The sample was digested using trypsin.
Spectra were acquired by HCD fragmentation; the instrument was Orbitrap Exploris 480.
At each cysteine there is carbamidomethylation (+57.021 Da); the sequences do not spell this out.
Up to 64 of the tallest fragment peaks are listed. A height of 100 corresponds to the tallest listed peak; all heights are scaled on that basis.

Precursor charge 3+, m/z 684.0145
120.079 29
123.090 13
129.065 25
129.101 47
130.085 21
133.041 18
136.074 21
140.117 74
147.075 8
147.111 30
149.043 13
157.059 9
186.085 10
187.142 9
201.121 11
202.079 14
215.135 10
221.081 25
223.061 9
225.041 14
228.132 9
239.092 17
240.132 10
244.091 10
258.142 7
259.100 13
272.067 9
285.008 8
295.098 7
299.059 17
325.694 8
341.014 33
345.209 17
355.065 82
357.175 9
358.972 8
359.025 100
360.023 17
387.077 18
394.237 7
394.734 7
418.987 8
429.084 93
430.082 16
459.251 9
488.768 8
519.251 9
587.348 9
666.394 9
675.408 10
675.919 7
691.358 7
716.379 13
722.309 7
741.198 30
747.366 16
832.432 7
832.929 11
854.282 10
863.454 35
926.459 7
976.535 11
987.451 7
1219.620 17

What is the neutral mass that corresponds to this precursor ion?
2049.022 Da [(m/z − 1.00728) × 3].

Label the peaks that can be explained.
129.101 → y1-H2O
863.454 → y7
147.111 → y1
120.079 → F immonium
130.085 → y1-NH3
1219.620 → y10
345.209 → y3
202.079 → b2
716.379 → y6
259.100 → b3
832.929 → y14 2+ iso1
976.535 → y8
587.348 → y5
459.251 → y4
488.768 → y8 2+
832.432 → y14 2+

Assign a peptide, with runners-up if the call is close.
{"SNGQM[+15.9949]LAINEIFEKNPTK": 0.99}

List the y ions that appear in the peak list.
y1, y3, y4, y5, y6, y7, y8, y10 and y14.

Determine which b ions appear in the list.
b2 and b3.

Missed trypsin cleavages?
1: after K14.

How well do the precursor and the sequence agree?
The error is +0.8 ppm relative to the theoretical m/z of 684.0140.